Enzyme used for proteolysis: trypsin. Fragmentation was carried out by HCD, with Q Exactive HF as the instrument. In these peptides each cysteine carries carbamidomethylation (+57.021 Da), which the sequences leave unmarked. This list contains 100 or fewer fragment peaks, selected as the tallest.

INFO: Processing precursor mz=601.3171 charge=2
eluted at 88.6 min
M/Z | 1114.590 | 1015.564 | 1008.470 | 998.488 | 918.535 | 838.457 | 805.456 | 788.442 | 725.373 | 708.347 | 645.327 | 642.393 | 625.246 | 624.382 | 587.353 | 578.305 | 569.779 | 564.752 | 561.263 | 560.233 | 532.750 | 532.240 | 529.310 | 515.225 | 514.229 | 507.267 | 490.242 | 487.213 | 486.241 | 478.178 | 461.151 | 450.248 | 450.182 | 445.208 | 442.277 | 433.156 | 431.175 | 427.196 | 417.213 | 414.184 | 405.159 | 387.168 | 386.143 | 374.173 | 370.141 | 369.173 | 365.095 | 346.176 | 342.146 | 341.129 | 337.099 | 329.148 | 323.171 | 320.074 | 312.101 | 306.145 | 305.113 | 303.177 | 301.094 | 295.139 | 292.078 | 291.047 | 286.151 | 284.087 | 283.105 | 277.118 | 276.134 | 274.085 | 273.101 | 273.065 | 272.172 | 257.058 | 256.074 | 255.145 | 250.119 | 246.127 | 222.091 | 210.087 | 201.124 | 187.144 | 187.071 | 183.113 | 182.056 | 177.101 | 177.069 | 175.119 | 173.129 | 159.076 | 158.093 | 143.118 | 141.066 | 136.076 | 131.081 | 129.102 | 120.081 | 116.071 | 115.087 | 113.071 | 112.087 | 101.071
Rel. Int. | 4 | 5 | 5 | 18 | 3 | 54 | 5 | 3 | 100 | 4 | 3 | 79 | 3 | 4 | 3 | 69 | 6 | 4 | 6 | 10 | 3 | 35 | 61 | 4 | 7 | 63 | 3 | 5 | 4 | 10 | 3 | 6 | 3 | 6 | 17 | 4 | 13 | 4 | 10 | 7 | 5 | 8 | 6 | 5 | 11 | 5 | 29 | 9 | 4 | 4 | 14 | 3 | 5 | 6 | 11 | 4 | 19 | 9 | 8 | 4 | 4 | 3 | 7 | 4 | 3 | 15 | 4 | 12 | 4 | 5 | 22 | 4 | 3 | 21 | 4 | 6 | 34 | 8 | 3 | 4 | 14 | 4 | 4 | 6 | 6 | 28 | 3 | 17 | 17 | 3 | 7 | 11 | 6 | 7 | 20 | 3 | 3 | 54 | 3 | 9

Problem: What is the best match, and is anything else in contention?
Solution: DAN[-17.0265]LYISGLPR (fairly high, 90%)

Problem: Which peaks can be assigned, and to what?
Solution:
ion	m/z
y1	175.119
y2	272.172
y4	442.277
y5	529.310
y6	642.393
y7	805.456
y8	918.535
y9	1015.564
b2	187.071
b3	284.087
b5	560.233
y1-NH3	158.093
y2-NH3	255.145
y6-H2O	624.382
a2	159.076
a5	532.240
int. N[-17.0265]LY	374.173
int. AN[-17.0265]LY	445.208
imm. R-NH3	112.087
imm. Y	136.076

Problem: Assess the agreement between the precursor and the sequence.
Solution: The calculated m/z is 601.3142, so the error is +4.8 ppm.